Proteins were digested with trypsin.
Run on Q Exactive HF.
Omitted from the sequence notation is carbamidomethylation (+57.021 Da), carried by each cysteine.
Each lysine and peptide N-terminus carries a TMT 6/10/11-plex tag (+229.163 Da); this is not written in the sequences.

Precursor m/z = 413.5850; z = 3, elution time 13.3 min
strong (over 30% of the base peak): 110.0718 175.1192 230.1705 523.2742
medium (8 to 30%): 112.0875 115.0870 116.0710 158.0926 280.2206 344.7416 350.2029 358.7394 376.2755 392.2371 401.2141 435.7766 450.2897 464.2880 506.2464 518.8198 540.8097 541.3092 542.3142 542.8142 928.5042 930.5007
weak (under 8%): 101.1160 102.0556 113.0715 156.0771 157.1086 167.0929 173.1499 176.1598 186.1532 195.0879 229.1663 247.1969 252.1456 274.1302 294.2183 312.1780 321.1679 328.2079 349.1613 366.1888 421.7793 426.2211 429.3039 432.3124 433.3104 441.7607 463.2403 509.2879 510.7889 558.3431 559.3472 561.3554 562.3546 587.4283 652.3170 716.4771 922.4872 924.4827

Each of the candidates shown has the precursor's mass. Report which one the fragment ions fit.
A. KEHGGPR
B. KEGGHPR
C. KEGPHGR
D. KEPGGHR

(D)

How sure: very strong, 99%
Interpreted peaks: 175.1192: y1, 110.0718: imm. H, 230.1705: intact tag, 523.2742: y5, 158.0926: y1-NH3, 464.2880: b5^2, 358.7394: b2^2, 112.0875: imm. R-NH3, 435.7766: b4^2, 506.2464: y5-NH3, 167.0929: internal GH-CO, 294.2183: b1^2, 426.2211: y4, 157.1086: y1-H2O, 652.3170: y6, 349.1613: internal PGGH, 195.0879: internal GH, 716.4771: b2, 102.0556: imm. E, 587.4283: b1, 312.1780: y2